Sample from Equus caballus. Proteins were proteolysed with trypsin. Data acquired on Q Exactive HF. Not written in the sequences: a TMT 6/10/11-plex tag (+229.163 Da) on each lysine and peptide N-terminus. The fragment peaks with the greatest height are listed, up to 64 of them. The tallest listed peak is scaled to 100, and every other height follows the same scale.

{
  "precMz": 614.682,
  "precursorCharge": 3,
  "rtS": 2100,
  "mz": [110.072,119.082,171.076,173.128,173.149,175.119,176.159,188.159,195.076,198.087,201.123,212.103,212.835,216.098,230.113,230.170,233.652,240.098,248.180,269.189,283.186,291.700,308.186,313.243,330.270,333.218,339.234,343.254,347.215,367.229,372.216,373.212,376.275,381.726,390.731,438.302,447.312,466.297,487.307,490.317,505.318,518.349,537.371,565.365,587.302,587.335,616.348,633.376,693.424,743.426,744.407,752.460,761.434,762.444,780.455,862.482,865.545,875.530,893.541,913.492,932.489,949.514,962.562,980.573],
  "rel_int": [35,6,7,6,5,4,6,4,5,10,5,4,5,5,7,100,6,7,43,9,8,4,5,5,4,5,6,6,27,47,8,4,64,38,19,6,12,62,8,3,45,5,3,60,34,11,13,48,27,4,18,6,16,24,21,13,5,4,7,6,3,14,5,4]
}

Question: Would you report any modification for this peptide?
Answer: No, none.

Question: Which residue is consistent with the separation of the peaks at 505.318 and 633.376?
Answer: The step is 128.058; glutamine (Q) has residue mass 128.059 and matches it.

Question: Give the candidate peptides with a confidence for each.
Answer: HVVQSLSTQQEK [0.99]

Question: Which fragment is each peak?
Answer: 376.275 = y1; 505.318 = y2; 633.376 = y3; 761.434 = y4; 862.482 = y5; 949.514 = y6; 367.229 = b1; 466.297 = b2; 233.652 = b2++; 565.365 = b3; 283.186 = b3++; 693.424 = b4; 347.215 = b4++; 780.455 = b5; 390.731 = b5++; 893.541 = b6; 980.573 = b7; 487.307 = y2-H2O; 616.348 = y3-NH3; 308.186 = y3-H2O++; 743.426 = y4-H2O; 744.407 = y4-NH3; 372.216 = y4-H2O++; 932.489 = y6-NH3; 762.444 = b5-H2O; 381.726 = b5-H2O++; 875.530 = b6-H2O; 962.562 = b7-H2O; 339.234 = a1; 438.302 = a2; 537.371 = a3; 752.460 = a5; 865.545 = a6; 173.128 = int(SL-CO); 198.087 = int(QS-H2O); 201.123 = int(SL); 212.103 = int(TQ-H2O); 216.098 = int(QS); 230.113 = int(TQ); 110.072 = imm(H); 230.170 = tag ion

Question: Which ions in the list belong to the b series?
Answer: b1, b2, b3, b4, b5, b6 and b7.

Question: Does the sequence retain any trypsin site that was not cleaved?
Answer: It has none.

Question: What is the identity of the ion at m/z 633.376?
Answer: m/z 633.376: y3, the last 3 residues (QEK), charge 1+.